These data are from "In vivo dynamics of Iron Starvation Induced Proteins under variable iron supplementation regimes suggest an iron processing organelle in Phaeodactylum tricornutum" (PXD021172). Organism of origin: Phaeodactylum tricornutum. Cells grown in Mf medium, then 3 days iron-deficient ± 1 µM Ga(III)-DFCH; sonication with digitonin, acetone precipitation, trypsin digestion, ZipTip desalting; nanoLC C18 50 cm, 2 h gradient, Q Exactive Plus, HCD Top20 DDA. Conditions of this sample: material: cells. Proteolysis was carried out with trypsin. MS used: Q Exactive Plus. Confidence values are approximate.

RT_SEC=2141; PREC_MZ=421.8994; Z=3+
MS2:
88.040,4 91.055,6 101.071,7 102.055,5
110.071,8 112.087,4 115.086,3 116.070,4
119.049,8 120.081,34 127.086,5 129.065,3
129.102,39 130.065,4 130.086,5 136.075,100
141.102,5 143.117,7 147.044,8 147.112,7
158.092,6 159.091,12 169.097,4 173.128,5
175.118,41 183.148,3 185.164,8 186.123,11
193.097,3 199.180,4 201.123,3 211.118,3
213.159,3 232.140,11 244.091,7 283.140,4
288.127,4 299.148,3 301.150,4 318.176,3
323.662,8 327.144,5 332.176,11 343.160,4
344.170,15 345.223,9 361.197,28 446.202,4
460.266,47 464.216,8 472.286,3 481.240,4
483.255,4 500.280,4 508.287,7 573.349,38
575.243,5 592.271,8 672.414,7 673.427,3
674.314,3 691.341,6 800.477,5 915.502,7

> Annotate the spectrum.
y1 = 175.12, y2 = 361.20, y3 = 460.27, y4 = 573.35, y5 = 672.41, y6 = 800.48, y7 = 915.50, b4 = 464.22, b5 = 592.27, b6 = 691.34, y1-NH3 = 158.09, y2-NH3 = 344.17, b4-H2O = 446.20, b5-NH3 = 575.24, b5-NH3^2+ = 288.13, b6-NH3 = 674.31, a2 = 193.10, int. VL-CO = 185.16, int. GK = 186.12, int. VL = 213.16, int. DQ = 244.09, int. GKD = 301.15, int. DQV = 343.16, imm(D) = 88.04, imm(Q) = 101.07, imm(R-NH3) = 112.09, imm(Y) = 136.08, imm(W) = 159.09

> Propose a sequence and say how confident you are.
YGKDQVLVWR - 99%

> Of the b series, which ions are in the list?
b4, b5 and b6.

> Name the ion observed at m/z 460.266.
m/z 460.266 is identified as y3, representing the last 3 residues (VWR), charge 1+.

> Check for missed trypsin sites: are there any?
The chain stayed uncut after K3, which makes 1.